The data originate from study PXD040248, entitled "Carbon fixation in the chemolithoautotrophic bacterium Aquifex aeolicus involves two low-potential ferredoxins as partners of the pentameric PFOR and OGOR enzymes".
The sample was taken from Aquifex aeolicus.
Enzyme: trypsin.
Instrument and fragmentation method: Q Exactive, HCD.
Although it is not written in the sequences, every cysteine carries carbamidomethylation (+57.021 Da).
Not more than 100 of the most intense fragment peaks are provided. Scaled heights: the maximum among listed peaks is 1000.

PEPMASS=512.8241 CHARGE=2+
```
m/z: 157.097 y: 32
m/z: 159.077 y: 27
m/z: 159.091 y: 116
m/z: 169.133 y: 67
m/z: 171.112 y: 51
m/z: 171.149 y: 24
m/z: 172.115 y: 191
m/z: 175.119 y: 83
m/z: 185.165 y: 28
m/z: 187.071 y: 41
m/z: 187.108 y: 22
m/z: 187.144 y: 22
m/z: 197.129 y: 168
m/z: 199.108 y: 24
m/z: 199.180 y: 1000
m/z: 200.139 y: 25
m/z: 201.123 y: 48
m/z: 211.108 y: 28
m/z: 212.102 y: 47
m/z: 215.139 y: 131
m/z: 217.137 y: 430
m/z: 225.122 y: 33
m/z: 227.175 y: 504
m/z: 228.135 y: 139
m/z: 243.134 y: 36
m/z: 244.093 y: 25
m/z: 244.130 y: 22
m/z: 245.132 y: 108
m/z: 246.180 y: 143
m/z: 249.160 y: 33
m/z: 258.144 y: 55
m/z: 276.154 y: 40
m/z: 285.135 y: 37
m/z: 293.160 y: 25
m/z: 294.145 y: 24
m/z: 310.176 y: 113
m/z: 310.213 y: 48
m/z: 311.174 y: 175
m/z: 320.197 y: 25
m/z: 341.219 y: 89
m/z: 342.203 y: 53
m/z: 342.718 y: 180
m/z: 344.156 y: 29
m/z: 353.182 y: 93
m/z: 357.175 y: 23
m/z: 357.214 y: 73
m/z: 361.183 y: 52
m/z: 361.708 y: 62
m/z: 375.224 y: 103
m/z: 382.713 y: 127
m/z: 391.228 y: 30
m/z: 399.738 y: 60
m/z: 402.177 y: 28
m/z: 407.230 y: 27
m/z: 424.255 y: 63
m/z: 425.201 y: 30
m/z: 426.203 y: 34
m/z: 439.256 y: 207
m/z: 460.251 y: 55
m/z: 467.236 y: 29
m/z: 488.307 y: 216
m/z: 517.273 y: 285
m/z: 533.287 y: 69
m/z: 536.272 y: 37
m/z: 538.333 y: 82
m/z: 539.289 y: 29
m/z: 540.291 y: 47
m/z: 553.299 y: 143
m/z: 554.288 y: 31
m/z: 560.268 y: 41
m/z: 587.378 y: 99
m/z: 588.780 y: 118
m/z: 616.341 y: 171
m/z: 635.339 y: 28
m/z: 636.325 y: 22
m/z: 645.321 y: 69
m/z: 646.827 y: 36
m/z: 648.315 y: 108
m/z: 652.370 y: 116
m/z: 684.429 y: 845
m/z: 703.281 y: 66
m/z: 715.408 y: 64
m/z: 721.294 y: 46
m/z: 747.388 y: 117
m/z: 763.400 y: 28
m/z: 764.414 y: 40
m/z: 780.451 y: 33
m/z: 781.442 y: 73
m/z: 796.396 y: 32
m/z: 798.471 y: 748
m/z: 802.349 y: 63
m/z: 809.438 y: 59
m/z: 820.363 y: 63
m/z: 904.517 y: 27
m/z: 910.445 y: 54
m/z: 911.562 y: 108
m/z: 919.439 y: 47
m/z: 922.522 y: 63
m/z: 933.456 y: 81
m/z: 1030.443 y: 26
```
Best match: LLNPVIEVK
Estimated confidence: 99%
Mass error: +0.8 ppm; Bonds covered: 7 of 8; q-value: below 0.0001; From protein: Uncharacterized protein aq_1923 (aq_1923, O67752); Order not fixed by the main ion series: V8-K9
Fragment matches: internal-PV-CO 169.13 | internal-PV 197.13 | a2 199.18 | internal-LN-CO 200.14 | internal-NP 212.10 | internal-IE-CO 215.14 | internal-IE-H2O 225.12 | b2 227.18 | internal-LN 228.14 | internal-IE 243.13 | y2 246.18 | internal-PVI 310.21 | internal-NPV 311.17 | b3 341.22 | internal-VIE 342.20 | y6++ 342.72 | y3-H2O 357.21 | y3 375.22 | y7-NH3++ 391.23 | y7++ 399.74 | internal-LNPV 424.26 | internal-PVIE 439.26 | y4 488.31 | y5 587.38 | y6 684.43 | y7-NH3 781.44 | y7 798.47 | y8 911.56
Likely co-fragmented peptide: FHEGYSVVVGVGER/3 at m/z 512.26, with y1 175.12 | b2 285.14 | y3 361.18 | y4 460.25 | y5 517.27 | y6 616.34 | y7 715.41 | b6 721.29 | b7 820.36